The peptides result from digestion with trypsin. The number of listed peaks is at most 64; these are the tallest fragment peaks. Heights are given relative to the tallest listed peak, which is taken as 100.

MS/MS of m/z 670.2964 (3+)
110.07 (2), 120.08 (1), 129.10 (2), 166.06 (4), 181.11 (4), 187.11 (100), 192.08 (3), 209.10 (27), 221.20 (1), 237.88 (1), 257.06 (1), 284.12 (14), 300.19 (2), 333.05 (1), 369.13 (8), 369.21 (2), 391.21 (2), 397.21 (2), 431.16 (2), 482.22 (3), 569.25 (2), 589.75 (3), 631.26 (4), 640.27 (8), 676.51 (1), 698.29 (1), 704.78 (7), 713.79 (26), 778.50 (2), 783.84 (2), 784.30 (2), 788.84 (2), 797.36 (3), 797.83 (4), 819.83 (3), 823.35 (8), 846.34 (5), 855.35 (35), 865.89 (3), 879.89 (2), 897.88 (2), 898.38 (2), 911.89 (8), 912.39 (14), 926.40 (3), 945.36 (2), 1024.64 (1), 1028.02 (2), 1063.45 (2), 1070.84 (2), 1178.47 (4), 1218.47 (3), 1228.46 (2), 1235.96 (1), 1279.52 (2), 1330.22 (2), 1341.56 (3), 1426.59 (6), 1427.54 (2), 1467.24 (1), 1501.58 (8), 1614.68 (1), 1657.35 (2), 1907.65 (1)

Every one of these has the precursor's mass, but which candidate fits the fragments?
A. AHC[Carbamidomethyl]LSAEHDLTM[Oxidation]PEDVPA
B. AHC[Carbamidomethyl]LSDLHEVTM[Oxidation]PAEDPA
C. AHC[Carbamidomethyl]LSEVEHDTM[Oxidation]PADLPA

Pick C, AHC[Carbamidomethyl]LSEVEHDTM[Oxidation]PADLPA.

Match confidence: 99%
Peak labels: 110.07 -> imm. H; 181.11 -> a2+; 187.11 -> y2+; 209.10 -> b2+; 284.12 -> internal PAD; 300.19 -> y3+; 369.13 -> b3+; 397.21 -> y4-H2O+; 431.16 -> internal M[Oxidation]PAD; 482.22 -> b4+; 569.25 -> b5+; 589.75 -> b10++; 631.26 -> b11-H2O++; 640.27 -> b11++; 698.29 -> b6+; 704.78 -> b12-H2O++; 713.79 -> b12++; 788.84 -> b14-H2O++; 797.36 -> b7+; 797.83 -> b14++; 846.34 -> b15-H2O++; 855.35 -> b15++; 911.89 -> b16++; 912.39 -> b16++ M+1; 926.40 -> b8+; 1063.45 -> b9+; 1178.47 -> b10+; 1279.52 -> b11+; 1426.59 -> b12+